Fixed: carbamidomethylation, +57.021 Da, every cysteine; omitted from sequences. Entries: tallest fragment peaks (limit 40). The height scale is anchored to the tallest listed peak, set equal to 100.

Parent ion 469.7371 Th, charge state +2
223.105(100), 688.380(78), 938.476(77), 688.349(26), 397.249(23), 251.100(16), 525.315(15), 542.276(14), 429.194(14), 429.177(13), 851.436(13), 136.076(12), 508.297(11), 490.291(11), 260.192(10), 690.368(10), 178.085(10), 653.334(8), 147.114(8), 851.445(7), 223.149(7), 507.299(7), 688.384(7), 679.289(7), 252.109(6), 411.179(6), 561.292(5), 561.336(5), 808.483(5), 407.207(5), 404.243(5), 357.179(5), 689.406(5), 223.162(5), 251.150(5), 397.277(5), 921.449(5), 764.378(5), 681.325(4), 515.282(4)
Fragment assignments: 136.076 is imm Y | 147.114 is y1 | 223.105 is a2 | 251.100 is b2 | 251.150 is internal HL | 260.192 is y2 | 397.249 is y3 | 508.297 is y4-NH3 | 525.315 is y4 | 542.276 is internal YQHL | 679.289 is b5 | 688.380 is y5 | 851.445 is y6 | 938.476 is precursor
Possible peptides:
1. SYYQHLK (0.99)
Theoretical neutral mass: 937.4658 Da
Mass error: -6.5 ppm
Share of listed intensity explained: 66%
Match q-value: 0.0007
Neutral mass: 937.460 Da

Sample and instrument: Sample conditions: organism: Helicobacter pylori. Proteins were cut into peptides with trypsin.